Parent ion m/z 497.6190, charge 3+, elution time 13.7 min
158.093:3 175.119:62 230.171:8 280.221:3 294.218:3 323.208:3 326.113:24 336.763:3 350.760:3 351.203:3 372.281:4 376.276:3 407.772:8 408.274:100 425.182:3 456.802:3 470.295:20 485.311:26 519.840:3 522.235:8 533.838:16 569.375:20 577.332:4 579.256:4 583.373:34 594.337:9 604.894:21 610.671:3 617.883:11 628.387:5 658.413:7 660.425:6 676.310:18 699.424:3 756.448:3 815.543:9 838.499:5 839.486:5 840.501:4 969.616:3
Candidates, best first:
1) (+229.16)-K(+229.16)LDPGPVC(+47.98)R (confidence 90%)
Mass error: +1.6 ppm | Intensity explained: 68% | Cleavages seen: 8 of 8 | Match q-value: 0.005 | Source protein: PAS domain-containing protein (CHLRE_08g362100v5, A0A2K3DGM5) | Location: 447-455 | Organism: Chlamydomonas reinhardtii | Residues the ladder does not order: none
Labelled peaks: [(158.093, "y1-NH3"), (175.119, "y1"), (230.171, "intact tag"), (294.218, "b1++"), (326.113, "y2"), (350.760, "b2++"), (351.203, "internal-PGPV"), (408.274, "b3++"), (425.182, "y3"), (456.802, "b4++"), (485.311, "b5++"), (522.235, "y4"), (533.838, "b6++"), (579.256, "y5"), (583.373, "b7++"), (676.310, "y6"), (815.543, "b3"), (969.616, "b5")]

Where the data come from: The material is from Chlamydomonas reinhardtii. Conditions of this sample: material: extracellular vesicles from culture medium. Cleaved with trypsin. Instrument used: Orbitrap Fusion. Fragmentation used: HCD.